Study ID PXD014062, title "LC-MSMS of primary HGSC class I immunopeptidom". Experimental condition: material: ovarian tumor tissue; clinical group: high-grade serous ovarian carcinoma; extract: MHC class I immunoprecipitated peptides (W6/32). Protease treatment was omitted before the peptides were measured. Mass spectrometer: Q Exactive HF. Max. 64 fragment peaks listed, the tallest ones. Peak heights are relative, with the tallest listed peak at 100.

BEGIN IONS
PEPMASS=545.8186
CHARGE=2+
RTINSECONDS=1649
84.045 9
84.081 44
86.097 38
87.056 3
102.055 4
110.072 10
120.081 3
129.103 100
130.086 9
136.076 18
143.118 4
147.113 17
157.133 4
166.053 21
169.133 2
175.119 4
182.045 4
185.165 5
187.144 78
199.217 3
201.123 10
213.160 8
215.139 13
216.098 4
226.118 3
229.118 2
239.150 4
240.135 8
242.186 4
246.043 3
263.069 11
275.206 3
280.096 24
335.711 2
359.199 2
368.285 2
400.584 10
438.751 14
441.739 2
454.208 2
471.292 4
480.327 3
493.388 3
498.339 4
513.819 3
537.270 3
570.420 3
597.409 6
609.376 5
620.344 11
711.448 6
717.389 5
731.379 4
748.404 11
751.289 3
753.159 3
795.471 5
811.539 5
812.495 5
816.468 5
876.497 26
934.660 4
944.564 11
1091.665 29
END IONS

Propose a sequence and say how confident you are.
#1 TLKQKLVNM[Oxidation] (0.99)

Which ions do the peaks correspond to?
187.14	a2
84.08	Imm-K-NH3
86.10	Imm-L/I
876.50	y7
280.10	y2
166.05	y1
438.75	y7++
215.14	b2
263.07	y2-NH3
748.40	y6
620.34	y5
84.05	Imm-Q-NH3
812.50	y7-CH4SO
811.54	b7
102.06	y1-CH4SO
731.38	y6-NH3
498.34	int LKQK
216.10	y2-CH4SO
471.29	b4
87.06	Imm-N
513.82	p-CH4SO++

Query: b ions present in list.
b2, b4 and b7.

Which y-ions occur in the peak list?
y1, y2, y5, y6 and y7.

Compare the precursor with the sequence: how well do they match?
Calculation gives m/z 545.8181, hence an error of +0.9 ppm.

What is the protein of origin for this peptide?
Schlafen family member 11 (SLFN11, Q7Z7L1), residues 493 to 501 (shared; other genes: 1).